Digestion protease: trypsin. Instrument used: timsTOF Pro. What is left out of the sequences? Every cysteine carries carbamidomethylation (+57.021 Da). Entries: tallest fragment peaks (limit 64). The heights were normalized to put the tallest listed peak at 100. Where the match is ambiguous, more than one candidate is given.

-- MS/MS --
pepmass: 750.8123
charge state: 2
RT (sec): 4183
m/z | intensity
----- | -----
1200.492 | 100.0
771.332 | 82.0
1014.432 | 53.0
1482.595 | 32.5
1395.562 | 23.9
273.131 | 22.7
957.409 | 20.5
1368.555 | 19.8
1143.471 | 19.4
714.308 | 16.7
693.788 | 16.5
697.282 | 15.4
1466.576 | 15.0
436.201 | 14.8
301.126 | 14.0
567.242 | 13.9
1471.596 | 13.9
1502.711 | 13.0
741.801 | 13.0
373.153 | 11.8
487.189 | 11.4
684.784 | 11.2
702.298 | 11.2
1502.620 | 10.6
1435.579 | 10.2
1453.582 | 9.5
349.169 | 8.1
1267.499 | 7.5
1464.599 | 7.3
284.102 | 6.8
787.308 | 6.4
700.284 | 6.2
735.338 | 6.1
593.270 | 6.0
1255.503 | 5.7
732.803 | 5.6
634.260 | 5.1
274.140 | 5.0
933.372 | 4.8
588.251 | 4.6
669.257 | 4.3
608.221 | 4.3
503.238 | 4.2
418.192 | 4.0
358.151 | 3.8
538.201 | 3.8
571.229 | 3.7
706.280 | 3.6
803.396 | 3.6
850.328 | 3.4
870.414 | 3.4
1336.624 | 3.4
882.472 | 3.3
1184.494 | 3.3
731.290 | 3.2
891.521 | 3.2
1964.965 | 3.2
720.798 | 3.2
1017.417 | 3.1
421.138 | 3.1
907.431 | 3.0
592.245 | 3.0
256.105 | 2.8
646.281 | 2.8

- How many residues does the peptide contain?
  The peptide has 13 residues.

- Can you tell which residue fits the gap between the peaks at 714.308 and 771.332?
  They sit 57.024 apart, and that matches glycine (G) (residue mass 57.021).

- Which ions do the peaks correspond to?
  y11	1200.492
y7	771.332
y9	1014.432
a2	273.131
y8	957.409
y12-H2O	1368.555
y10	1143.471
y6	714.308
y12++	693.788
y6-NH3	697.282
y4	436.201
b2	301.126
y5	567.242
p-H2O++	741.801
b4	487.189
y12-H2O++	684.784
y3	349.169
b2-NH3	284.102
b7	787.308
y4-H2O	418.192
b3	358.151
internal MSSD	421.138

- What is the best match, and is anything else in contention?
  NWGEGWGFMSSDK
Estimated confidence: 99%